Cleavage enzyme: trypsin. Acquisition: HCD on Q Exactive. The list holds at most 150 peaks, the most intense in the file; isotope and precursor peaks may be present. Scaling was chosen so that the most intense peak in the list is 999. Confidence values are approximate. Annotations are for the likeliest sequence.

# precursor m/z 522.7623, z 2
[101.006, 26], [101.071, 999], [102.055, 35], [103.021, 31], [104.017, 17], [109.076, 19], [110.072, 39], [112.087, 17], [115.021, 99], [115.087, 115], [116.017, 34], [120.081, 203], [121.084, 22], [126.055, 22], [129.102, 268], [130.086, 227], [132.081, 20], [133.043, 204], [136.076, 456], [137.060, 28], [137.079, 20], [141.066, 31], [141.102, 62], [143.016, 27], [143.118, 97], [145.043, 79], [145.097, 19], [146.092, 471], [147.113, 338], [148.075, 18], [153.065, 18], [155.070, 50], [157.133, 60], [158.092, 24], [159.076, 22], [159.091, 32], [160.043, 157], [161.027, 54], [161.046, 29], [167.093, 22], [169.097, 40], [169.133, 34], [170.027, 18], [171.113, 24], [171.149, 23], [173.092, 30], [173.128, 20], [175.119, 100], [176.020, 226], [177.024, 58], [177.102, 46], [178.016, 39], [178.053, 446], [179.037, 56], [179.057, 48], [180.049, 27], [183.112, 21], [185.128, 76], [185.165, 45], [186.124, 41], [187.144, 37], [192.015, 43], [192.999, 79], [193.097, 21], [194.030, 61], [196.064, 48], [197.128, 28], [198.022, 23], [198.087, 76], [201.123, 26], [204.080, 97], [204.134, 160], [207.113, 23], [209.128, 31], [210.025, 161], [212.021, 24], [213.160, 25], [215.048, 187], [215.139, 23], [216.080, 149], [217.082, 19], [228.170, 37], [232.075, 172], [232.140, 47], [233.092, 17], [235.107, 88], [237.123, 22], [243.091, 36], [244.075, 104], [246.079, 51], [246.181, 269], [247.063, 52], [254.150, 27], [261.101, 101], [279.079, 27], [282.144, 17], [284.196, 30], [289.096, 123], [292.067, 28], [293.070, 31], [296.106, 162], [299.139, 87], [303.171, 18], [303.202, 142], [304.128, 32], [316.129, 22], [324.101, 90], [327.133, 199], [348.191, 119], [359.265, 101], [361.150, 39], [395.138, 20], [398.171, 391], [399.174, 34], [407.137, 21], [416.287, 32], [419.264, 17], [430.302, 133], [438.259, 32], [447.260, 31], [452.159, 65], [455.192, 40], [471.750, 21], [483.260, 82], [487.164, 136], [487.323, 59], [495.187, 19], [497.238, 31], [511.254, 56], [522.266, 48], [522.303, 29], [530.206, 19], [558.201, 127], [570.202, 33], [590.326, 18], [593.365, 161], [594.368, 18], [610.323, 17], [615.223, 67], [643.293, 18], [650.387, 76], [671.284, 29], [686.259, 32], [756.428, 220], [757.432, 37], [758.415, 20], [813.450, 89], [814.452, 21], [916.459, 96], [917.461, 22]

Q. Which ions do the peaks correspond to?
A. y1 +K (147.113), y2 +V (246.181), y3 +I (359.265), y4 +A (430.302), y5 +Y (593.365), y6 +Y (756.428), y7 +C(cam) (916.459), b2 +(cam)-AC(cam) (289.096), b3 +Y (452.159), b4 +Y (615.223), b5 +A (686.259), y1-H2O (129.102), y1-NH3 (130.086), y2-H2O (228.170), a1 (101.071), a2 (261.101), int(AIV) (284.196), int(YAI) (348.191), int(YYA) (398.171), int(YAIV) (447.260), int(C(cam)YY) (487.164), int(YYAI) (511.254), int(C(cam)YYA) (558.201), Imm-C(cam) (133.043), Imm-Y (136.076), Imm-Y 13C (137.079), int(YYA) 13C (399.174), y5 13C (594.368), y6 13C (757.432), y7 13C (917.461)

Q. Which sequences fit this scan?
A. (cam)-AC(cam)YYAIVK
Conf.: 90%
Other candidates: n/a